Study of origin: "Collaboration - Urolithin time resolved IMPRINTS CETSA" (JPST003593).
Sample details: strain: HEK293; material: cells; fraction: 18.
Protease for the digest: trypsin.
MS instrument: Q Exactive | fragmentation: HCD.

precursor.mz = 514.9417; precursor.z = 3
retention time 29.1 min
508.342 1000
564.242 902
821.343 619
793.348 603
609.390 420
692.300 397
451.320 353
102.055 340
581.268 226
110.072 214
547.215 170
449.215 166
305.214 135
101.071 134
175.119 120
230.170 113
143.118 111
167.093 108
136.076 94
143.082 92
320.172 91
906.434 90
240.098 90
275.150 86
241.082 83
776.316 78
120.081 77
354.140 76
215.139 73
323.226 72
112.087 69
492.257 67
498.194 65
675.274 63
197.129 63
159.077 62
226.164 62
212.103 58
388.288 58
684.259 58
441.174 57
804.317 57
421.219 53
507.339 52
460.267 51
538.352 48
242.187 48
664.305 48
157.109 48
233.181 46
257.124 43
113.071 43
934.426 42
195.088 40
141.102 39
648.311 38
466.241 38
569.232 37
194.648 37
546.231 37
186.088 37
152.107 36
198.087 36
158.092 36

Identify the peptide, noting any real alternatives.
- RYEDQELTGK[TMTpro] (firm, 99%)

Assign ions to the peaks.
101.071 [imm(Q)] | 102.055 [imm(E)] | 112.087 [imm(R-17)] | 136.076 [imm(Y)] | 159.077 [internal TG] | 197.129 [internal LT-18] | 215.139 [internal LT] | 226.164 [y1^2] | 305.214 [intact tag] | 320.172 [b2] | 421.219 [a3] | 449.215 [b3] | 451.320 [y1] | 508.342 [y2] | 546.231 [b4-18] | 547.215 [b4-17] | 564.242 [b4] | 609.390 [y3] | 664.305 [a5] | 675.274 [b5-17] | 692.300 [b5] | 793.348 [a6] | 804.317 [b6-17] | 821.343 [b6] | 906.434 [a7] | 934.426 [b7]

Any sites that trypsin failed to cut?
1, after R1.